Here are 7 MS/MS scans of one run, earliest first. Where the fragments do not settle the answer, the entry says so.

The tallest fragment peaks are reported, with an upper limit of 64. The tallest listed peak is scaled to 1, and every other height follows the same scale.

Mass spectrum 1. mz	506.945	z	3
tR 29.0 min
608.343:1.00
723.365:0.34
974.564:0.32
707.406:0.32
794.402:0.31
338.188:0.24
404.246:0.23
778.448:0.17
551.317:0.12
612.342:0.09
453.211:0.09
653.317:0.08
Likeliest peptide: EATDKPVAVGFGISK, probability 90%
Calculated mass: 1517.8090 Da
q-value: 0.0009
Marked peaks:
404.246: y4
551.317: y5
608.343: y6
707.406: y7
723.365: b7-H2O
778.448: y8
794.402: b8-H2O
974.564: y10

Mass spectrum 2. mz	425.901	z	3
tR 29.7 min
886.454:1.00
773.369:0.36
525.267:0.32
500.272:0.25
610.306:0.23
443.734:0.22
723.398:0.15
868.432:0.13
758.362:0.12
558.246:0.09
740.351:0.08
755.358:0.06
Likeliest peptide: no peptide assigned

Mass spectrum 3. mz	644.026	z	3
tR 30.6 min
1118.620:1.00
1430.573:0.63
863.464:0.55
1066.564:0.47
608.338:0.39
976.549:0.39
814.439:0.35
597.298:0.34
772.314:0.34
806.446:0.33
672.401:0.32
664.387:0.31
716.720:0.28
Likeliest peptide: VVSTEKAPAALGPYSQAIK, probability 90%
Calculated mass: 1929.0571 Da
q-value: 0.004
Cleavage: one end was not made by the enzyme
Marked peaks:
608.338: y12++
806.446: y7
814.439: y16-NH3++
863.464: y8
976.549: y9
1118.620: y11

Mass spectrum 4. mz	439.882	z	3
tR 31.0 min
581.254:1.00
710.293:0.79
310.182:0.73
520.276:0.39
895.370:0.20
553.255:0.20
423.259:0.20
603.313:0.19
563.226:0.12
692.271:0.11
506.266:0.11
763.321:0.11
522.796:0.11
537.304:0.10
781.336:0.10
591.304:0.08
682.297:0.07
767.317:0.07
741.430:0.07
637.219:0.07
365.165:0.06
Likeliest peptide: AGISVEEANIYK + an aluminium ion in place of three protons (+23.958 Da) (site open), probability 40%
Marked peaks:
310.182: y2
423.259: y3
520.276: y4-NH3
537.304: y4
553.255: a6
581.254: b6
591.304: y5-NH3
682.297: a7
692.271: b7-H2O
710.293: b7
763.321: b8-H2O
781.336: b8
895.370: b9

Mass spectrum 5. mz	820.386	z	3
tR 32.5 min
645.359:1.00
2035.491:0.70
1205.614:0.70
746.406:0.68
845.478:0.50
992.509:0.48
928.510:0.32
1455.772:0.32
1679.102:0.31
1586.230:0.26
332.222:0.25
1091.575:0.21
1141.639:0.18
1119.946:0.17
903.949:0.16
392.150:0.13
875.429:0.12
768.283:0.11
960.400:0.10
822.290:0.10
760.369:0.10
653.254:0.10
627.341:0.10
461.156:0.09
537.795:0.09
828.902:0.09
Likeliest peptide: FEDNFDATSNLNVM[Oxidation]VTPTDK[Carbamidomethyl]K, probability 35%
Marked peaks:
392.150: b3
627.341: y5-H2O
645.359: y5
653.254: b5
746.406: y6
768.283: b6
822.290: b7-NH3
845.478: y7
903.949: y16++
928.510: y8-CH4SO
992.509: y8
1091.575: y9
1205.614: y10
1455.772: y13-CH4SO

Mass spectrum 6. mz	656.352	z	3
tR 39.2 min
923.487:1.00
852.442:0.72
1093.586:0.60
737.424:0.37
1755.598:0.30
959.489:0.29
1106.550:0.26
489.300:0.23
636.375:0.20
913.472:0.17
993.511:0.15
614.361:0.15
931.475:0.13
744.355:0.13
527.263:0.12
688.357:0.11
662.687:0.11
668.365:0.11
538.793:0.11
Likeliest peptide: SLSTSSPTLGLADTFTQLK, probability 90%
Calculated mass: 1966.0259 Da
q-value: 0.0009
Cleavage: one end was not made by the enzyme
Marked peaks:
489.300: y4
538.793: y10-NH3++
636.375: y5
737.424: y6
852.442: y7
913.472: b10-H2O
923.487: y8
931.475: b10
1093.586: y10

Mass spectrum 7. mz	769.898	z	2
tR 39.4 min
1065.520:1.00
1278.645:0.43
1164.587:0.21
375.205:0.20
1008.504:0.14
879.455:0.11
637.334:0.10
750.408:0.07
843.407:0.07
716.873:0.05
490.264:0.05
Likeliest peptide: FINVGEEIFVDTR, probability 99%
Calculated mass: 1537.7777 Da
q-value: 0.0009
Cleavage: one end was not made by the enzyme
Marked peaks:
375.205: b3
490.264: y4
637.334: y5
750.408: y6
879.455: y7
1008.504: y8
1065.520: y9
1164.587: y10
1278.645: y11

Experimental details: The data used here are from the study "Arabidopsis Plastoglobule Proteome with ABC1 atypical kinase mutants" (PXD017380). This one is from Arabidopsis thaliana. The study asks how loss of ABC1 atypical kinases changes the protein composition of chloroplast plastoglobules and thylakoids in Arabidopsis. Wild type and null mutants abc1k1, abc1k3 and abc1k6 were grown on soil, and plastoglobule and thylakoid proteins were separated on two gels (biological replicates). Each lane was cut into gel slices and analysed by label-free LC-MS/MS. Thylakoids pelleted from leaf homogenate; plastoglobules released by sonication and floated on sucrose, lyophilized; SDS-PAGE, lanes cut into 7 or 9 slices, in-gel trypsin digestion; label-free nano-LC-MS/MS on Q Exactive. The sample: strain: Col-0; time: 2.5 weeks growth; medium: soil, 16 hour photoperiod. Proteins were cut into peptides with trypsin. MS/MS acquired on Q Exactive.